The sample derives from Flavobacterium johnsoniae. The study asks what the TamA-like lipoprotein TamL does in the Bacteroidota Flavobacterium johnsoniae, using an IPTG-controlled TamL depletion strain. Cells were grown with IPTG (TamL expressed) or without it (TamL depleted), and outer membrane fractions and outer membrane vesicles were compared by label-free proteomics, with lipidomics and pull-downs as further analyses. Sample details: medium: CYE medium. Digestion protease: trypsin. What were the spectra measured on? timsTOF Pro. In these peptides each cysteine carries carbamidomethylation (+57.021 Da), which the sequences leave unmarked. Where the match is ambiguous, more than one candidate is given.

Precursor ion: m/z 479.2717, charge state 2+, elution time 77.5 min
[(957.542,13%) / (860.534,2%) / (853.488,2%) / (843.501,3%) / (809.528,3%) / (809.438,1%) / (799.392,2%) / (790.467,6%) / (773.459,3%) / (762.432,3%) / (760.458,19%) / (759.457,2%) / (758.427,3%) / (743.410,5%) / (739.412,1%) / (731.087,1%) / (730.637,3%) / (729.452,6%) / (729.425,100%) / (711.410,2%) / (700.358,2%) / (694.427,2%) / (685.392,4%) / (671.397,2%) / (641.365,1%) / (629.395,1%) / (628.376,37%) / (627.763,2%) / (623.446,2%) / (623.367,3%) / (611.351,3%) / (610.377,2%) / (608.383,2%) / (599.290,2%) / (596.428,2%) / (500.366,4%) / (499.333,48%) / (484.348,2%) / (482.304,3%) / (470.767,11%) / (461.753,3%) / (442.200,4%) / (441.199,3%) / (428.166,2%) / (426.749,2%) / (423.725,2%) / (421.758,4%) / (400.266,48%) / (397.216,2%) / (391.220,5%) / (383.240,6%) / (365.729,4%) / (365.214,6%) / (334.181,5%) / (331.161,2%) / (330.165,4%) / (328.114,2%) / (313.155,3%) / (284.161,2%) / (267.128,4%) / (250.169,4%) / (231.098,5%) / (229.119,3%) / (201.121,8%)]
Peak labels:
ion	m/z
y3+ +PKR	400.266
y4+ +V	499.333
y4++	250.169
y5+ +E	628.376
y6+ +T	729.425
y6++	365.214
y7++ +I	421.758
b2+ +DI	229.119
b3+ +T	330.165
y3-NH3+	383.240
y4-NH3+	482.304
y5-NH3+	611.351
y6-H2O+	711.410
b4-H2O+	441.199
a2+	201.121
TE internal	231.098
Proposed peptide: DITEVPKR, probability 99%
Elemental formula: C41H72N12O14
Precursor error: -0.3 ppm
Explained intensity: 64%
Cleavages seen: 5 of 7
Protein match: Starch-binding associating with outer membrane (SAMN05444388_103394, A0A1M5LA70)
Location: 445-452
Taxon: Flavobacterium johnsoniae
Order not fixed by the main ion series: P6-R8